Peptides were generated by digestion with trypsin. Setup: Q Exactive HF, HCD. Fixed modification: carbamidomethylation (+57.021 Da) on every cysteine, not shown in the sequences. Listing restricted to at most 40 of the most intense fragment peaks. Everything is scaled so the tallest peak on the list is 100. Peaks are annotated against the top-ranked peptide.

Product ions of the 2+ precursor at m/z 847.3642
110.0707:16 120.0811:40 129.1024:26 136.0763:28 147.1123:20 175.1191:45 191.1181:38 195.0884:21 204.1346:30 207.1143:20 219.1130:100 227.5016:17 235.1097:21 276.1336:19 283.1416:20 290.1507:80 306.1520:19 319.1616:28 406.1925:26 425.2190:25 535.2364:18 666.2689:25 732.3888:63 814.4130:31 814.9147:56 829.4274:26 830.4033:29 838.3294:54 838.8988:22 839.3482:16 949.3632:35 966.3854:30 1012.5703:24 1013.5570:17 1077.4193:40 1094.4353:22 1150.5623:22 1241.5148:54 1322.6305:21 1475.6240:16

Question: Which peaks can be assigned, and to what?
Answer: 219.1130: b2 | 290.1507: b3 | 838.3294: y8 | 1241.5148: y11 | 120.0811: immonium F | 1077.4193: y10-NH3 | 191.1181: a2 | 949.3632: y9-NH3 | 966.3854: y9 | 204.1346: y2 | 136.0763: immonium Y | 319.1616: y3 | 406.1925: y4 | 129.1024: y1-H2O | 666.2689: y6 | 1094.4353: y10 | 235.1097: AY internal | 207.1143: AY-CO internal | 147.1123: y1 | 276.1336: FQ internal | 535.2364: y5 | 1475.6240: y13

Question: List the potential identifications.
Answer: FAAYFQQGDMESN[+0.9840]GK (0.99)

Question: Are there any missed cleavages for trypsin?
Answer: None.

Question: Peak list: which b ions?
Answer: b2 and b3.

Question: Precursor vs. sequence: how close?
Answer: Calculated m/z 847.3618 implies an error of +2.9 ppm.